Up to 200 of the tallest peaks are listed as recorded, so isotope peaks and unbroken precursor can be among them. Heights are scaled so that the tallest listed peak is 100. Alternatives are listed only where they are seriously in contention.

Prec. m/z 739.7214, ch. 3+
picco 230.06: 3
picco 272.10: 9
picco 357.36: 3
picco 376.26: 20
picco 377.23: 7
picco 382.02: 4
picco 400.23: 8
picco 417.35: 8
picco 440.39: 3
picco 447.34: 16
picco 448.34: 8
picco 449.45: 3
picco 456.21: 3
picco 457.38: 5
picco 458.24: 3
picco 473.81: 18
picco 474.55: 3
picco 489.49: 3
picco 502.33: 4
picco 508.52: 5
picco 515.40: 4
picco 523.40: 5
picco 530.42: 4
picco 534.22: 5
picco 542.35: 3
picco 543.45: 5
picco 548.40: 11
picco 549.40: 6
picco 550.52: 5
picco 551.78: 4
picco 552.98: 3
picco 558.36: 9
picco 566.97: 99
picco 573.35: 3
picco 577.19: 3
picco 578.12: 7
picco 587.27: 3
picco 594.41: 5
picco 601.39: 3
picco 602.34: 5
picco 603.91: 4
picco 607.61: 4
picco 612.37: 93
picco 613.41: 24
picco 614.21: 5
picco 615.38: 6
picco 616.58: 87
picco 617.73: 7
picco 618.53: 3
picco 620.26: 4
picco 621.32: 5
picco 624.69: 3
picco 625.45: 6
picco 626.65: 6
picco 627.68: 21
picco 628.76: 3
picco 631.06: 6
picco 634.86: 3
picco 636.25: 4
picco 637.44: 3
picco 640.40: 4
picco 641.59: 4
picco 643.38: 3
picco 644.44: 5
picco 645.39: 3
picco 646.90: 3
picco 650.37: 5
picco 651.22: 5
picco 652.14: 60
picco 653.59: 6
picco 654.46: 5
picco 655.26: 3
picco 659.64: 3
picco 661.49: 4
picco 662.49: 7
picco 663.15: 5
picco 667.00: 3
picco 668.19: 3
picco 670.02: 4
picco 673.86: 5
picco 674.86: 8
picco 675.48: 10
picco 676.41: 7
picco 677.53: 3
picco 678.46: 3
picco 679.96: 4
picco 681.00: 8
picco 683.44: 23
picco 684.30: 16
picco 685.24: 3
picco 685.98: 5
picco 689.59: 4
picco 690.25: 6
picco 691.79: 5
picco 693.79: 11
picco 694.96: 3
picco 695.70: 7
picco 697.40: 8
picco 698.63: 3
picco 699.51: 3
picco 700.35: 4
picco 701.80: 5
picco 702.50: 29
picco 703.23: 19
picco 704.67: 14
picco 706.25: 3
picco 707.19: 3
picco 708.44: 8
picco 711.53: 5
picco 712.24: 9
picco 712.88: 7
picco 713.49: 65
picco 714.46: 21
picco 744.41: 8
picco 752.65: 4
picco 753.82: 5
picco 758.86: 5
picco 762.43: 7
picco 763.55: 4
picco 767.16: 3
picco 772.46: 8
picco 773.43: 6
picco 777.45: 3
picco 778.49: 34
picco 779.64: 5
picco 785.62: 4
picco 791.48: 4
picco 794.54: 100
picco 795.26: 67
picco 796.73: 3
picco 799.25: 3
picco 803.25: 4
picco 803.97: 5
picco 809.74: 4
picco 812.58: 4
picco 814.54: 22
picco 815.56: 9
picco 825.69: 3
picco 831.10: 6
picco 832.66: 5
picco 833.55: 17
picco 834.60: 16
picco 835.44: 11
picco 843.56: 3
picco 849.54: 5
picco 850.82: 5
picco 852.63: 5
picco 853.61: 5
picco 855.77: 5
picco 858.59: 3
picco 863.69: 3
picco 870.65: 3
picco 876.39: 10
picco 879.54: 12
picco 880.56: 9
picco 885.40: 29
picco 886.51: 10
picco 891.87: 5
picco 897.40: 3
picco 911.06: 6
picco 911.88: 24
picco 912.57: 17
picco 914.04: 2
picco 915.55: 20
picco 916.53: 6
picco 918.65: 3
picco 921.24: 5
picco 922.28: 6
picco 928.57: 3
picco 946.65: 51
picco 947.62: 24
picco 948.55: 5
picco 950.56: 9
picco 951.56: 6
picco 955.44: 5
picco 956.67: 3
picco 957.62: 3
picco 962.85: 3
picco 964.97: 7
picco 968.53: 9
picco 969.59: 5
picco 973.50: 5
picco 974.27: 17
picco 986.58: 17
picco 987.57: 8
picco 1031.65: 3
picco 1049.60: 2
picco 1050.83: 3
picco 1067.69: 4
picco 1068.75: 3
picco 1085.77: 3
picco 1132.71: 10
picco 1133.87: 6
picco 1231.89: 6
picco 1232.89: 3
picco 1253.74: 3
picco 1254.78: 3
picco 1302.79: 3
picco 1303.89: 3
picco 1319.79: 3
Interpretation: [+229.1629]-FAADGAALWVATTTPDGAPR (confidence 99%)
Modifications: a TMT 6/10/11-plex tag on the N-terminus
Chemical formula: C97[13C]4H154N25[15N]O30
Calculated monoisotopic mass: 2216.1429 Da
Explained intensity: 41%
Backbone bonds with an ion: 9 of 19
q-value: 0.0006
Identified fragments: b7^2 (417.35); y5 (515.40); b9^2 (566.97); y6 (612.37); y6 isotope (613.41); b10^2 (616.58); b11^2 (652.14); b12^2 (702.50); y7 (713.49); y7 isotope (714.46); b14-H2O^2 (794.54); y8 (814.54); b7 (833.55); y9 (915.55); y9 isotope (916.53); b8 (946.65); b8 isotope (947.62); y10 (986.58); y10 isotope (987.57); b9 (1132.71); b9 isotope (1133.87); b11 (1302.79); b11 isotope (1303.89)

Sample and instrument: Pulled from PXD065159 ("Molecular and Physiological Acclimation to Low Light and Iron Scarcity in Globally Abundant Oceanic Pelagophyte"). Sample origin: Pelagomonas calceolata. Experimental condition: strain: CCMP1756; material: cells; medium: Aquil synthetic seawater; mixed conditions: iron replete, deplete and resupply at high and low light, day and night, plus pooled reference; fraction: 4. Enzymatic digestion was performed using trypsin. Measured on LTQ Orbitrap Velos (CID). Fragment m/z values are accurate only to about 0.5.